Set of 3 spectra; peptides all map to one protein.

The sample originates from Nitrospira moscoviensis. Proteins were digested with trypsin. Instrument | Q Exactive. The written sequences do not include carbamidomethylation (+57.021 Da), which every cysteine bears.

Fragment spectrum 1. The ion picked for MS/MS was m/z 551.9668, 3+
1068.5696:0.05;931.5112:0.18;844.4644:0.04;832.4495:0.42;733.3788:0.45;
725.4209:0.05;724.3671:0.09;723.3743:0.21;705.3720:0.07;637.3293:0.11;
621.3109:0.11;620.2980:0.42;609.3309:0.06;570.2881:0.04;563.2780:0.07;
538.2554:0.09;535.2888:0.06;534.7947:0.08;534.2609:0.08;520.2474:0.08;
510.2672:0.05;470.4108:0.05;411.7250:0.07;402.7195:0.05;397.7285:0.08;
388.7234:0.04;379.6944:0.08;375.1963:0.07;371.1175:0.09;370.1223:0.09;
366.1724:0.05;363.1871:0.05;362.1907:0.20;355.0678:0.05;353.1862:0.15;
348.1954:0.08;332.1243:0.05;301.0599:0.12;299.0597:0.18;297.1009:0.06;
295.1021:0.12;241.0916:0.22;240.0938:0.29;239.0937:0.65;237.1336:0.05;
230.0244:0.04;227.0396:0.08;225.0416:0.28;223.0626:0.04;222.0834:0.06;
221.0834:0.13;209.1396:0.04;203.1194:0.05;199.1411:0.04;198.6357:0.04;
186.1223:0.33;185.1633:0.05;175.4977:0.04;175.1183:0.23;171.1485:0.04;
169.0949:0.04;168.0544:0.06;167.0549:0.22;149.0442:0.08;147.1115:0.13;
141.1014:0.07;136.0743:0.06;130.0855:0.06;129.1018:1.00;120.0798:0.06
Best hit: GKTGLEHVVLGSTAER
Confidence: 0.99
Fragment assignments: 175.1183 y1 | 375.1963 y3 | 563.2780 y5 | 620.2980 y6 | 733.3788 y7 | 832.4495 y8 | 931.5112 y9 | 1068.5696 y10 | 534.7947 y10++ | 186.1223 b2 | 723.3743 b7 | 362.1907 b7++ | 411.7250 b8++ | 169.0949 b2-NH3 | 705.3720 b7-H2O | 353.1862 b7-H2O++ | 402.7195 b8-H2O++ | 366.1724 EHV internal

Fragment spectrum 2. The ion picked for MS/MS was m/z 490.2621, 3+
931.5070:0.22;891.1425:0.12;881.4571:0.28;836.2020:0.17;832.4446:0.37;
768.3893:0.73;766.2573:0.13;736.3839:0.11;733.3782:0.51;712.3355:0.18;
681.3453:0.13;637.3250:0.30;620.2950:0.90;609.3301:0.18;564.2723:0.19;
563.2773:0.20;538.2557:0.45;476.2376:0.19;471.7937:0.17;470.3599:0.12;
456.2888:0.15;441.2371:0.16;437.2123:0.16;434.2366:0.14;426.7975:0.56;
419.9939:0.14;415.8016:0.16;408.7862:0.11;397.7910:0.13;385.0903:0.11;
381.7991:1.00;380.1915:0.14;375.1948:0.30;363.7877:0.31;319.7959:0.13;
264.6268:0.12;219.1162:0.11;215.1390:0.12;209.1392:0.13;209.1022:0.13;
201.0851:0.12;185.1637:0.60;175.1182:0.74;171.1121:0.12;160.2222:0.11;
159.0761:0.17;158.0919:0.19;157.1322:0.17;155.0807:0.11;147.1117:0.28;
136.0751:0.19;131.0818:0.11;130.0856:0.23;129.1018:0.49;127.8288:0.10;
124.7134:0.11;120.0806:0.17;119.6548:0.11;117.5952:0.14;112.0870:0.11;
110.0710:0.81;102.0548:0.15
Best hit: TGLEHVVLGSTAER
Confidence: 0.99
Fragment assignments: 175.1182 y1 | 375.1948 y3 | 476.2376 y4 | 563.2773 y5 | 620.2950 y6 | 733.3782 y7 | 832.4446 y8 | 931.5070 y9 | 159.0761 b2 | 538.2557 b5 | 637.3250 b6 | 736.3839 b7 | 158.0919 y1-NH3 | 131.0818 a2 | 609.3301 a6 | 380.1915 LEH internal | 437.2123 GLEH internal | 102.0548 immonium E | 110.0710 immonium H | 112.0870 immonium R-NH3

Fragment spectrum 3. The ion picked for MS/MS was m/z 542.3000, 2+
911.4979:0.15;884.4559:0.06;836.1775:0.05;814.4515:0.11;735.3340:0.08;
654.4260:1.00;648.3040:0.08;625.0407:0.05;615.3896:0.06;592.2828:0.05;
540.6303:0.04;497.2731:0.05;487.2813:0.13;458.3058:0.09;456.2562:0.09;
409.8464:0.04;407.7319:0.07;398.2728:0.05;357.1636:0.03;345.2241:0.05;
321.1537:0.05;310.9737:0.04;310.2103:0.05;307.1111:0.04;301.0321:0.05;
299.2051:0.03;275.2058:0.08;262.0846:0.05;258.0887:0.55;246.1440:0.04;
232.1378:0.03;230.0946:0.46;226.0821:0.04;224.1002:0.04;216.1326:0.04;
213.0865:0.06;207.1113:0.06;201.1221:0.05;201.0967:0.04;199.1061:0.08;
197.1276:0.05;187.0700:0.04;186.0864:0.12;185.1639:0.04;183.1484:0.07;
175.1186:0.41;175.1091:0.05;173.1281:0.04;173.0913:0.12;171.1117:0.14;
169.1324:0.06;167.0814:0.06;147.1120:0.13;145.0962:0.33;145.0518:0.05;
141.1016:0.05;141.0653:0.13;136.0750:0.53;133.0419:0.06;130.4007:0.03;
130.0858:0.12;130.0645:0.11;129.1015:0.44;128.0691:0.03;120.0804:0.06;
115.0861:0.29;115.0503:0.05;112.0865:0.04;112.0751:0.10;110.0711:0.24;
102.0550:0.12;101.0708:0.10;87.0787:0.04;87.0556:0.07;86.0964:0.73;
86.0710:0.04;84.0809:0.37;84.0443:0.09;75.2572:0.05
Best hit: TAPCPVLAVR
Confidence: 0.99
Fragment assignments: 175.1186 y1 | 345.2241 y3 | 458.3058 y4 | 654.4260 y6 | 814.4515 y7 | 407.7319 y7++ | 911.4979 y8 | 456.2562 y8++ | 173.0913 b2 | 145.0962 a2 | 310.2103 PVL internal | 86.0964 immonium L/I | 112.0865 immonium R-NH3 | 133.0419 immonium C(cam)

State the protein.
Putative Universal stress protein (NITMOv2_3828, A0A0K2GHW2).

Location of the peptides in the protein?
GKTGLEHVVLGSTAER (115-130), TGLEHVVLGSTAER (117-130), TAPCPVLAVR (134-143).

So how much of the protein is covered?
26 of 321 residues; coverage 8%.